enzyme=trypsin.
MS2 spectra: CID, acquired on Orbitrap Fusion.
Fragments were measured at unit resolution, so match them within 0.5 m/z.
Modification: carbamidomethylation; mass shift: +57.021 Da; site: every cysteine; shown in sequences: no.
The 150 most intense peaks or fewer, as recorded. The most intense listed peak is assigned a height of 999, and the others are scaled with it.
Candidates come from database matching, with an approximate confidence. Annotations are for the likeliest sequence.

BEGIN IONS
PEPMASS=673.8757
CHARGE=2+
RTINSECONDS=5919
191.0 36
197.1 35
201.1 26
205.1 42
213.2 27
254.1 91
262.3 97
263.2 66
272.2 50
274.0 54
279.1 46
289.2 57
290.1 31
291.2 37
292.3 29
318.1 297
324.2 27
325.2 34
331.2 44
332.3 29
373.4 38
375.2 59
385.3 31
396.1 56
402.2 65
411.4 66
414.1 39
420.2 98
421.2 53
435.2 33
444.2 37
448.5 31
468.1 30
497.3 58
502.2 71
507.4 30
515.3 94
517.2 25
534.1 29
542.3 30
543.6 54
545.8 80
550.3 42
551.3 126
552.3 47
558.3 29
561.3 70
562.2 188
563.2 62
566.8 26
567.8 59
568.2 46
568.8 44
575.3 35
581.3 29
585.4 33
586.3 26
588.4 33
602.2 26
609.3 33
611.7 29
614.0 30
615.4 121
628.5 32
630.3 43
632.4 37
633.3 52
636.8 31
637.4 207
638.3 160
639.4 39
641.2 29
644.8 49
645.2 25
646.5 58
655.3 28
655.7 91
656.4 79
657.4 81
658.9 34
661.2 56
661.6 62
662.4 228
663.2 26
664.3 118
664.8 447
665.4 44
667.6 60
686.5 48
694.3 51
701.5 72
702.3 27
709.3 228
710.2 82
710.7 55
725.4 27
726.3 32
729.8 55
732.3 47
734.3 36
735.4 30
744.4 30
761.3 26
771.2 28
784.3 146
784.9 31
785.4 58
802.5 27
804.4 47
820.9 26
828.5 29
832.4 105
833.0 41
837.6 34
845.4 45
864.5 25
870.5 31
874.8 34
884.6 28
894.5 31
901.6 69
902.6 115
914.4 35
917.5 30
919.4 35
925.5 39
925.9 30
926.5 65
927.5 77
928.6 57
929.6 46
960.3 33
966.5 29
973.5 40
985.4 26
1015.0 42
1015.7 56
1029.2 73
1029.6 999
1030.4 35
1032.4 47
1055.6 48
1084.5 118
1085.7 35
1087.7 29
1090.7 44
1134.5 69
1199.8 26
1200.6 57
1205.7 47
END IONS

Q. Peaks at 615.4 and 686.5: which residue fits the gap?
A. The residue mass of alanine (A) is 71.0, which matches the gap of 71.1.

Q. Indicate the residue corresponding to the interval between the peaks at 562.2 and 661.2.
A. It works out to 99.0, which fits valine (V) (residue mass 99.1).

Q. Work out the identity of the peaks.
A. 373.4 y3, 615.4 y5, 686.5 y6, 1029.6 y9, 515.3 y9(2+), 1199.8 y11, 205.1 b2, 318.1 b3, 562.2 b5, 661.2 b6, 732.3 b7, 1200.6 b11, 664.8 prec-H2O(2+), 563.2 b5 13C

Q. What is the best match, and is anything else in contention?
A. M[Oxidation]GLPFVANQLLK 0.99

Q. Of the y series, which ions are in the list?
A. y3, y5, y6, y9 and y11.

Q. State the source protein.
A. Uncharacterized protein (AB1Y20_016704, A0AB34IEB5), residues 166 to 177 (other genes whose proteins hold it: 1).

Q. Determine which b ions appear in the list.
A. b2, b3, b5, b6, b7 and b11.

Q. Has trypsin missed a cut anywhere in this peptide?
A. No site was missed.